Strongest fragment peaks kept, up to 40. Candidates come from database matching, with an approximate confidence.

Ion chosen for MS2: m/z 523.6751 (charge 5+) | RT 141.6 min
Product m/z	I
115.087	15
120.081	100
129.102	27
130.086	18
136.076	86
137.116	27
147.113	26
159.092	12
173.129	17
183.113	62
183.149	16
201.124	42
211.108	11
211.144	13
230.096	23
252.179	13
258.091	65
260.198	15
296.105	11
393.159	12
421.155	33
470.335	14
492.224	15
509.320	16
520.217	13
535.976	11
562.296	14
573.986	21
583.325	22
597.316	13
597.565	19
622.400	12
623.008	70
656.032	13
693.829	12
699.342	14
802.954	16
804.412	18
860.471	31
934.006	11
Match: EVPC[Carbamidomethyl]YVFDEELRKHDLNPLIK
ID confidence: strong, 90%
Mass error: +5.0 ppm; Backbone bonds with an ion: 7 of 20; Source protein: Cation-independent mannose-6-phosphate receptor (IGF2R, P11717); Location: 171-191; Precursor neutral mass: 2613.339 Da; Residues whose order the peaks leave open: E1-Y5, E9-N17, P18-L19
Identified fragments: 147.113 = y1 +K; 260.198 = y2 +I; 470.335 = y4 +PL; 802.954 = y13 2+; 860.471 = y14 2+ +D; 573.986 = y14 3+; 934.006 = y15 2+ +F; 623.008 = y15 3+; 656.032 = y16 3+ +V; 129.102 = y1-H2O; 130.086 = y1-NH3; 211.108 = b2-H2O; 201.124 = a2; 183.149 = internal-PL-CO; 211.144 = internal-PL; 230.096 = internal-PC[Carbamidomethyl]-CO; 258.091 = internal-PC[Carbamidomethyl]; 421.155 = internal-PC[Carbamidomethyl]Y; 120.081 = immonium F; 136.076 = immonium Y

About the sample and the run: Origin (species): Homo sapiens. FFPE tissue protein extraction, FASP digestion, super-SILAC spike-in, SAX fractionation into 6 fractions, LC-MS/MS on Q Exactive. Experimental condition: material: FFPE prostate tissue; extract: whole cell protein extract; method: super-SILAC spike-in, SAX fractionation, Q Exactive. The protease used was trypsin. Note that fragmentation was by HCD.